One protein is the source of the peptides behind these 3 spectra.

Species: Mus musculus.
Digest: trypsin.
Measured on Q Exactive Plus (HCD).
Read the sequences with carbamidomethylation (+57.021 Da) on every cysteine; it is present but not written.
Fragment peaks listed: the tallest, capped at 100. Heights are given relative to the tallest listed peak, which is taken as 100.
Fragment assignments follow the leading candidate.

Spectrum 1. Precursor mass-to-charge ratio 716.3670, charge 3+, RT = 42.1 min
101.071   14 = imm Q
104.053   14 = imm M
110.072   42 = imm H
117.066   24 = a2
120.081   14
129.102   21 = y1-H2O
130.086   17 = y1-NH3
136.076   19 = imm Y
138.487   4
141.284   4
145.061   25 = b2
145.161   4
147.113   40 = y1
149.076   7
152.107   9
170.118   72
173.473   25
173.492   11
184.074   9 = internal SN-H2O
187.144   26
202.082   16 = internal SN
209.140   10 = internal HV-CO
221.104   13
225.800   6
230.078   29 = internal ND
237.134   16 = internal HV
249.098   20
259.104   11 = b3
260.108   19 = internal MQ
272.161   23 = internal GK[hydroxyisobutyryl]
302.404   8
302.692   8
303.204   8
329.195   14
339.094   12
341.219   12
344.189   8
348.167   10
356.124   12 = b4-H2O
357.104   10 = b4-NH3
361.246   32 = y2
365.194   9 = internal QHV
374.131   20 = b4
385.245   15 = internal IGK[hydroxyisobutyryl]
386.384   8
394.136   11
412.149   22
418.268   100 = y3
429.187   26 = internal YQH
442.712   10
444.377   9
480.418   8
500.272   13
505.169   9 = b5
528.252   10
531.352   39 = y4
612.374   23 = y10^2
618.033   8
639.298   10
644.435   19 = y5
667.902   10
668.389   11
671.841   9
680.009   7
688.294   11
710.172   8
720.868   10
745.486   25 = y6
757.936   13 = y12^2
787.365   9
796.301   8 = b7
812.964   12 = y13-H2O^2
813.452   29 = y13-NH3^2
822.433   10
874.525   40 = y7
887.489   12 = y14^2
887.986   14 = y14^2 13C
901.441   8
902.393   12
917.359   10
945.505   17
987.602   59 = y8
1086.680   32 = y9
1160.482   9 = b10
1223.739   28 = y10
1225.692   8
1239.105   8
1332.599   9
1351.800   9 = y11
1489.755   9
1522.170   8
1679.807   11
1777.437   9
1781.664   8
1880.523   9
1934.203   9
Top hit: GSNDMQYQHVIETLIGK[hydroxyisobutyryl]K, probability 0.90

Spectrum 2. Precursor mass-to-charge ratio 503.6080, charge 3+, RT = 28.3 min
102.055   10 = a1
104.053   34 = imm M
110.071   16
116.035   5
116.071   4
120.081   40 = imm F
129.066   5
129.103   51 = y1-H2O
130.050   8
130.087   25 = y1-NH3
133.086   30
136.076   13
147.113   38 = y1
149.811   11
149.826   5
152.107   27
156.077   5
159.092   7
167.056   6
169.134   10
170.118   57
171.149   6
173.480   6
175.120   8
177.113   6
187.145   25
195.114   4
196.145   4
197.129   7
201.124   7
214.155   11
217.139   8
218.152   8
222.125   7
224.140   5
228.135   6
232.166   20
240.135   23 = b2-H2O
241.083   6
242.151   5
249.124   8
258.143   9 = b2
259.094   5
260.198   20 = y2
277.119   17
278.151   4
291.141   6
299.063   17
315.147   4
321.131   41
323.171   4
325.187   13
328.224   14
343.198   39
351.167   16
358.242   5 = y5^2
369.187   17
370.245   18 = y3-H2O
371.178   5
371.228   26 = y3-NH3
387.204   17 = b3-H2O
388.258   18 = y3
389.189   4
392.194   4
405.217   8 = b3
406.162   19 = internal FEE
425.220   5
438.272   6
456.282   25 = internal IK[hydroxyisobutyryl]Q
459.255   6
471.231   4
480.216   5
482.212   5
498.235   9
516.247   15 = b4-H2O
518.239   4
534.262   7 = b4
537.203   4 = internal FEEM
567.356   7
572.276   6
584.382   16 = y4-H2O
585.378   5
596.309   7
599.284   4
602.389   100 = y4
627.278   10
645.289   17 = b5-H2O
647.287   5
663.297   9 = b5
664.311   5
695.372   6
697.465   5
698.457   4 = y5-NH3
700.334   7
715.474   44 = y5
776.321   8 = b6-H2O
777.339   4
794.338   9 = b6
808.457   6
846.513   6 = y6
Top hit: EKFEEMIK[hydroxyisobutyryl]QIK, probability 0.90

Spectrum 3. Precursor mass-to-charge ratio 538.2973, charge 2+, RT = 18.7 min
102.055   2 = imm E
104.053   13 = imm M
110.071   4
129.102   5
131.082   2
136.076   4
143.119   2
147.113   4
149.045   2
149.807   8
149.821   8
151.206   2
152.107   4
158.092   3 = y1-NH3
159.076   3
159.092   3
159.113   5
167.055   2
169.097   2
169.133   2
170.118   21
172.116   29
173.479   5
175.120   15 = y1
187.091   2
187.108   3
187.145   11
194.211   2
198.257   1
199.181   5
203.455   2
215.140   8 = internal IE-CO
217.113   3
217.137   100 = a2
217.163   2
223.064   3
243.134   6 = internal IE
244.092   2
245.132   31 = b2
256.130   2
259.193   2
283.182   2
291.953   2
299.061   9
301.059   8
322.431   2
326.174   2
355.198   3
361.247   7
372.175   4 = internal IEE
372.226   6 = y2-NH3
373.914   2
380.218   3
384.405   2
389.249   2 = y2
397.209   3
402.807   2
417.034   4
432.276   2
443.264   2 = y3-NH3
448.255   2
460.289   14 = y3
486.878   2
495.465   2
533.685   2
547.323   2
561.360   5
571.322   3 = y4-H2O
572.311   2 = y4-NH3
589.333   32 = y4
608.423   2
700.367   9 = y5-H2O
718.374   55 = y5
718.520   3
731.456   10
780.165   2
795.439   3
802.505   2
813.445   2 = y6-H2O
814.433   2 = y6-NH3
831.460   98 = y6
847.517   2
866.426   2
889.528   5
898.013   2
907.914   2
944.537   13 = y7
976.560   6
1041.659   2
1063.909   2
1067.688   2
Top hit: MIIEEAK[hydroxyisobutyryl]R, probability 0.90

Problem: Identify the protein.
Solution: T-complex protein 1 subunit epsilon (Cct5, P80316).

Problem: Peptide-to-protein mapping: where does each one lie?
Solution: EKFEEMIKQIK (283-293), MIIEEAKR (393-400), GSNDMQYQHVIETLIGKK (497-514).

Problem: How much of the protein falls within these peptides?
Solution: Covered residues: 37/541 (7%).